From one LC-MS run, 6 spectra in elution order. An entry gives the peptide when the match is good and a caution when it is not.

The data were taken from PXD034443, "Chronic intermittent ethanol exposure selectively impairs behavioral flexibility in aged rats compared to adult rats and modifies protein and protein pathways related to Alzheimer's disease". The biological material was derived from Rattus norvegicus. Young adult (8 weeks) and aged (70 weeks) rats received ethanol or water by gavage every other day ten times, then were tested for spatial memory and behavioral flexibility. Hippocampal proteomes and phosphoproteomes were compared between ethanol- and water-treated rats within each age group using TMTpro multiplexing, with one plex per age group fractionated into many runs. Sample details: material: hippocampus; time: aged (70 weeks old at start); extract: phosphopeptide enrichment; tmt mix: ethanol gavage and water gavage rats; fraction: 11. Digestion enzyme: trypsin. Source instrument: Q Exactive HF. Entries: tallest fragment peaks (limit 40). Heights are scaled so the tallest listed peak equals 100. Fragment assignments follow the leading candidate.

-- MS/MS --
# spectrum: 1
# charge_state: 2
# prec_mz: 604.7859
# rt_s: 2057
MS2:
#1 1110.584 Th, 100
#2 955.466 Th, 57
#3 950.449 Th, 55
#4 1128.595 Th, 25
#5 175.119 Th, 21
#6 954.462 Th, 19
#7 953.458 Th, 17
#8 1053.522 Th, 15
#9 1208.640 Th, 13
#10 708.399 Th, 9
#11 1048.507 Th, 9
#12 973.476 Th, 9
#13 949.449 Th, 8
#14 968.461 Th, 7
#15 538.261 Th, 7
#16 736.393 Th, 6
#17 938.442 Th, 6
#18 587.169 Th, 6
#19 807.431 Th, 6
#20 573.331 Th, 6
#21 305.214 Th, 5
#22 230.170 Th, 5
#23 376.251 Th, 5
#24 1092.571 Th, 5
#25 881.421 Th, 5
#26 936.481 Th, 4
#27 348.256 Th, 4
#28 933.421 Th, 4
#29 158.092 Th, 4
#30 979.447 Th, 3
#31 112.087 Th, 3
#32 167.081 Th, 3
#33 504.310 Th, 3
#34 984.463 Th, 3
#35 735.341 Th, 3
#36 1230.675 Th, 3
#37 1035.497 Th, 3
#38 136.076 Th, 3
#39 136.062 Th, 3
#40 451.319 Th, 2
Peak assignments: y1 at 175.12, y4 at 538.26, b1 at 376.25, b2 at 504.31, y1-NH3 at 158.09, y6-H3PO4 at 735.34, b3-H3PO4 at 573.33, b4-H3PO4 at 736.39, b5-H3PO4 at 807.43, b6-H3PO4 at 936.48, a1 at 348.26, immonium R-NH3 at 112.09, immonium Y at 136.08, whole tag at 305.21
Potential peptides:
#1 [TMTpro]-AQS[Phospho]YAER	98%
Modified residues: a TMTpro tag on the N-terminus and phosphorylation on S3
Elemental formula: C42[13C]7H79N12[15N]2O19P
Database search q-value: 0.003
From protein: Phosphoribosyl pyrophosphate synthase-associated protein 1 (Prpsap1, Q63468)
Position in protein: 184-190
Taxon: Rattus norvegicus
Neutral mass: 1207.557 Da

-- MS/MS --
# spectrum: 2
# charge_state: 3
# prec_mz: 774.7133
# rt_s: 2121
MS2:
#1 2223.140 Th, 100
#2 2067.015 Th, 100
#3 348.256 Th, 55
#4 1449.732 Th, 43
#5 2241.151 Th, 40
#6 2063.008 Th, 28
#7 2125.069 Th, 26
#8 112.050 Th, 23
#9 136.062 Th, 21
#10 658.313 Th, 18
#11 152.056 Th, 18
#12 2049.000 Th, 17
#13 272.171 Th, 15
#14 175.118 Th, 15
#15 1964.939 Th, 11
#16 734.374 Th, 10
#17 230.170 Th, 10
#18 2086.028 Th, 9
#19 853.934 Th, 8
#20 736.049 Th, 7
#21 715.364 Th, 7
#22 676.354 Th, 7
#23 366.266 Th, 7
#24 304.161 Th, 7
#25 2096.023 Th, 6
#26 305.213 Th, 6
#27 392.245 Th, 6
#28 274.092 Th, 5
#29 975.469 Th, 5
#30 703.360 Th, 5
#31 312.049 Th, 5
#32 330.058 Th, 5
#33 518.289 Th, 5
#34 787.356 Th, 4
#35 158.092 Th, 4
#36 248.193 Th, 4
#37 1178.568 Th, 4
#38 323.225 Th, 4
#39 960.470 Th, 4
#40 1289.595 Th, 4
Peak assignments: y1 at 175.12, y2 at 304.16, y5 at 658.31, y6 at 787.36, y14++ at 853.93, b1 at 392.25, y1-NH3 at 158.09, b3-H3PO4 at 518.29, whole tag at 305.21
Potential peptides:
#1 [TMTpro]-SGS[Phospho]GSGGASAK[TMTpro]EPQEER	85%
Modified residues: a TMTpro tag on the N-terminus, phosphorylation on S3 and a TMTpro tag on K11
Elemental formula: C79[13C]14H155N24[15N]4O38P
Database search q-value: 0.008
Neutral mass: 2321.118 Da

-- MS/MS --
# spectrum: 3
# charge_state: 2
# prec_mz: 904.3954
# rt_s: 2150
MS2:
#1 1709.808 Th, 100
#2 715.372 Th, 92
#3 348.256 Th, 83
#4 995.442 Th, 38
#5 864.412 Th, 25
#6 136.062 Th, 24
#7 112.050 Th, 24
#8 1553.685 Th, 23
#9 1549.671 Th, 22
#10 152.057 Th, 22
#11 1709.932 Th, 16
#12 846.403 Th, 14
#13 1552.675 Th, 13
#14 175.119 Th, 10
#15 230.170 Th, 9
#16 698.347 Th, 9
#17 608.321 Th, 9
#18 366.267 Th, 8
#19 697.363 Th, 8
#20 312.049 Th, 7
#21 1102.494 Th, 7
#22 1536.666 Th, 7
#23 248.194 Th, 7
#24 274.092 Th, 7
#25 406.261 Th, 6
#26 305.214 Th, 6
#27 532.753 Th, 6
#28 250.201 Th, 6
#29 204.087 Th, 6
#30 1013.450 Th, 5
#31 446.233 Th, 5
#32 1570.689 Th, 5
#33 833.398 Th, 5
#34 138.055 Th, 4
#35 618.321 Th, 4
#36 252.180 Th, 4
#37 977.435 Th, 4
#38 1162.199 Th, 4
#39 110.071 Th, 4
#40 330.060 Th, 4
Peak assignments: y1 at 175.12, y6 at 618.32, y7 at 715.37, b1 at 406.26, b3 at 608.32, y7-H2O at 697.36, y7-NH3 at 698.35, y11-H3PO4 at 1102.49, b7-H3PO4 at 995.44, whole tag at 305.21
Potential peptides:
#1 [TMTpro]-TSDC[Carbamidomethyl]SAS[Phospho]PPTSASR	75%
#2 [TMTpro]-TSDC[Carbamidomethyl]S[Phospho]ASPPTSASR	10%
The peaks do not settle the modification site.
From protein: Crystallin beta-gamma domain containing 3 (Crybg3, M0RDY6)
Position in protein: 641-654
Taxon: Rattus norvegicus
Neutral mass: 1806.776 Da

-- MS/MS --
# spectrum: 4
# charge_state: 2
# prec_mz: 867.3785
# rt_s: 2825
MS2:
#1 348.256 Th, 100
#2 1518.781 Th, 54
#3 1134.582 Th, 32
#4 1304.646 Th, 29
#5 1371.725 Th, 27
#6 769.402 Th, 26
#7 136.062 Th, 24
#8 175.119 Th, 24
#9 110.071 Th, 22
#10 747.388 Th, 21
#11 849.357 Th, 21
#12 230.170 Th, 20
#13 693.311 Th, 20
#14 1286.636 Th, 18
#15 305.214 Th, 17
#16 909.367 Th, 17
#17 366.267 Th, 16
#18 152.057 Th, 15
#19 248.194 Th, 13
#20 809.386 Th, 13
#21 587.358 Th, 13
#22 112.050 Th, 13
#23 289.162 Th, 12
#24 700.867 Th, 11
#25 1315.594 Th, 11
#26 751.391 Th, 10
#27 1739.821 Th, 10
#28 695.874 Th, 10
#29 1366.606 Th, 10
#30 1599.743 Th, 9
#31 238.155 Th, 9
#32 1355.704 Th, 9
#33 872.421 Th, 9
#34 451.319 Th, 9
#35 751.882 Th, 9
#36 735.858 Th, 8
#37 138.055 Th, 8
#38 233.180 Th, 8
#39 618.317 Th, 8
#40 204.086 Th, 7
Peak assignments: nothing assigned
Potential peptides: unknown
Neutral mass: 1732.742 Da

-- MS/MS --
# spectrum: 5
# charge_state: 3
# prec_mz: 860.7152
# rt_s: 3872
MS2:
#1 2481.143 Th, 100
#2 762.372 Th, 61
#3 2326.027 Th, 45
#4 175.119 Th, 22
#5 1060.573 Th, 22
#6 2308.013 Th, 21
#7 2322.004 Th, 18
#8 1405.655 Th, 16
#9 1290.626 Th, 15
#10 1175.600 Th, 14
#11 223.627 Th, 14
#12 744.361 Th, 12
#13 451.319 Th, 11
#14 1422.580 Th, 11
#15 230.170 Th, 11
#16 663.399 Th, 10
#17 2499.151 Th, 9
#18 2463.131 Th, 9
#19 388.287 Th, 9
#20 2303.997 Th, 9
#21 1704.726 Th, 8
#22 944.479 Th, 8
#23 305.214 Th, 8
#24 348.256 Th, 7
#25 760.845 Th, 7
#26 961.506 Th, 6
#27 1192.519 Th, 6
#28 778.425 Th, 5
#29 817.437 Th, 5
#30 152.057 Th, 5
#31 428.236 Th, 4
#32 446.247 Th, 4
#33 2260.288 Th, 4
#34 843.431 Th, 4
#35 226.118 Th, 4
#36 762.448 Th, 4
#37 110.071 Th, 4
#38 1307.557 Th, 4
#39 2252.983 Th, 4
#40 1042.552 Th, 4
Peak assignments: nothing assigned
Potential peptides: unknown
Neutral mass: 2579.124 Da

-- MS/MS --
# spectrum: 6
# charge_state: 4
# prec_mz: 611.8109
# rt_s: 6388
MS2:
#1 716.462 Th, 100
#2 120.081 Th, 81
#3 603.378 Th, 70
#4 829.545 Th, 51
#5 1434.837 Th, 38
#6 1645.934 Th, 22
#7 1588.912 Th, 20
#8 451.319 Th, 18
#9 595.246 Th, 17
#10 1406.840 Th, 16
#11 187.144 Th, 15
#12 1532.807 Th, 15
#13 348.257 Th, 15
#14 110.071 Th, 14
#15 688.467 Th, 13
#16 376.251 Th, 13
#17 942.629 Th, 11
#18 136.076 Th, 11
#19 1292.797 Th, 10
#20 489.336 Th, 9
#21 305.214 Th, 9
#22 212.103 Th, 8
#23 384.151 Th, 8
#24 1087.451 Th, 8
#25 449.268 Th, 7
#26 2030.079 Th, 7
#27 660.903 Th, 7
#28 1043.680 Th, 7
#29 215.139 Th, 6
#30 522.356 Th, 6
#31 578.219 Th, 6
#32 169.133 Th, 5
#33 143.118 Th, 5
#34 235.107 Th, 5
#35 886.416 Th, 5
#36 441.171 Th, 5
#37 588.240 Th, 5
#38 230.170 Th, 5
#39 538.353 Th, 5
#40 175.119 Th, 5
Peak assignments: nothing assigned
Potential peptides: unknown
Neutral mass: 2443.214 Da